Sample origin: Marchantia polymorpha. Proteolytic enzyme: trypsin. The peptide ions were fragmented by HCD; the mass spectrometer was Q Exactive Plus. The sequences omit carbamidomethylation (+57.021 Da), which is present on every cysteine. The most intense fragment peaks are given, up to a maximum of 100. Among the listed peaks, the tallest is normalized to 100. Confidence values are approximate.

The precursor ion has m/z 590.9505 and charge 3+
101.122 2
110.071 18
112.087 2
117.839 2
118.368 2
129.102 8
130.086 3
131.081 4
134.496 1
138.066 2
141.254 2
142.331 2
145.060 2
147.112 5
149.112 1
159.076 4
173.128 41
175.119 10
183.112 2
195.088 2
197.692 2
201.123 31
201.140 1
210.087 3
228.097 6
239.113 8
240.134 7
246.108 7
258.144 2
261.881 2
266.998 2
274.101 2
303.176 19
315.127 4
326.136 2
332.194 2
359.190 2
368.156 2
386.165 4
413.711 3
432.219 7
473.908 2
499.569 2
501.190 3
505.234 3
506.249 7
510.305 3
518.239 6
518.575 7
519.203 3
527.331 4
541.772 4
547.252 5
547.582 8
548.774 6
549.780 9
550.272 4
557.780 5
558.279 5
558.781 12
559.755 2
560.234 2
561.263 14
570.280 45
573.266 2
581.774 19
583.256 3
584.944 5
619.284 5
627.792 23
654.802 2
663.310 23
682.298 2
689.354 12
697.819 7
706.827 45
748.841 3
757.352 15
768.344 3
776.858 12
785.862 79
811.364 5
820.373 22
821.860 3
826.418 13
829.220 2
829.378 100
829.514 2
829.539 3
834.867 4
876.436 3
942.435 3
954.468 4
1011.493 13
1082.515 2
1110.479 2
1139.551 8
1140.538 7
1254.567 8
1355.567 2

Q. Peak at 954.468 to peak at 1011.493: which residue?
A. Delta = 57.025; match: glycine (G) (residue mass 57.021).

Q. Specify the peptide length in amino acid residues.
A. 17 residues.

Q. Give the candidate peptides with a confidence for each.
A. ISGTSADGAGQHKEEQR (0.99)

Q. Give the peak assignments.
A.
- y1, 175.119
- y2, 303.176
- y3, 432.219
- y4, 561.263
- y5, 689.354
- y6, 826.418
- y6(2+), 413.711
- y7, 954.468
- y8, 1011.493
- y8(2+), 506.249
- y9(2+), 541.772
- y10, 1139.551
- y10(2+), 570.280
- y11, 1254.567
- y11(2+), 627.792
- y12(2+), 663.310
- y13(2+), 706.827
- y14(2+), 757.352
- y14(3+), 505.234
- y15(2+), 785.862
- y16(2+), 829.378
- b2, 201.123
- b3, 258.144
- b4, 359.190
- y11-NH3(2+), 619.284
- y12-NH3(2+), 654.802
- y13-H2O(2+), 697.819
- y14-NH3(2+), 748.841
- y15-H2O(2+), 776.858
- y16-H2O(2+), 820.373
- b2-H2O, 183.112
- b3-H2O, 240.134
- a2, 173.128
- p-H2O(3+), 584.944
- internal-GT-CO, 131.081
- internal-SG, 145.060
- internal-GT, 159.076
- internal-SGT-H2O, 228.097
- internal-SGT, 246.108
- internal-SAD, 274.101
- internal-ADGA, 315.127
- immonium H, 110.071
- immonium R-NH3, 112.087